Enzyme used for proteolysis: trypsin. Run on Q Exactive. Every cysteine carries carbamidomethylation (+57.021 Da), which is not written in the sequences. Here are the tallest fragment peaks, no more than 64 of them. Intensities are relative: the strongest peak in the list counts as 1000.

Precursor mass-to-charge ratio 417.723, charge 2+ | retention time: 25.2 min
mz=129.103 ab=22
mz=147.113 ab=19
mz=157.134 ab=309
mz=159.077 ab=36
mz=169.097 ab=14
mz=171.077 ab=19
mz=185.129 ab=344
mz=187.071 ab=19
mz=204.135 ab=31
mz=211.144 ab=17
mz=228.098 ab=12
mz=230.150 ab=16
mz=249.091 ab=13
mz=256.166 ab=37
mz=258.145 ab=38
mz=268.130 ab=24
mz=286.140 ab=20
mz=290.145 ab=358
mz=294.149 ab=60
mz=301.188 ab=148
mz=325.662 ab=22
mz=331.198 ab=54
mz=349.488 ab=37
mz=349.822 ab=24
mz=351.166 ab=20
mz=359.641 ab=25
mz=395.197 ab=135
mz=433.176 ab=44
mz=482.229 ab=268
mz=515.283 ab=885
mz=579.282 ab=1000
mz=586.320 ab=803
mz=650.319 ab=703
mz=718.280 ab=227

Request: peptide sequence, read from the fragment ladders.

The precursor, m/z 417.723 with charge state 2+, has neutral mass 833.431 Da.

Here is the y series, read from the C-terminus and starting from water plus a proton (19.018):
y1 147.113: +128.095 = K
y2 294.149: +147.036 = M(+15.99)
y3 395.197: +101.048 = T
y4 482.229: +87.032 = S
y5 579.282: +97.053 = P
y6 650.319: +71.037 = A
From: last y ion; to: whole peptide (MH+); difference: 184.12 = possibly A + L/I (order not shown)

Stepping through the b ions from the N-terminus, beginning from a proton (1.007):
b2 185.129: +184.122 = possibly A + L/I (order not shown)
b3 256.166: +71.037 = A

The steps fix (184.122 Da)APSTM(+15.99)K, where a mass stands for residues that they leave open.

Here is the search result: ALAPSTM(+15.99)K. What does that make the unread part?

184.122 = AL (calculated 184.121)
The peptide's calculated mass is 833.432 Da.

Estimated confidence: 0.99
Peak assignments: 129.103 -> y1-18 | 147.113 -> y1 | 157.134 -> a2 | 169.097 -> AP internal | 185.129 -> b2 | 230.150 -> y2-64 | 249.091 -> TM(+15.99) internal | 256.166 -> b3 | 258.145 -> y5-64^2 | 268.130 -> PST-18 internal | 286.140 -> PST internal | 290.145 -> y5^2 | 294.149 -> y2 | 325.662 -> y6^2 | 331.198 -> y3-64 | 395.197 -> y3 | 433.176 -> PSTM(+15.99) internal | 482.229 -> y4 | 515.283 -> y5-64 | 579.282 -> y5 | 586.320 -> y6-64 | 650.319 -> y6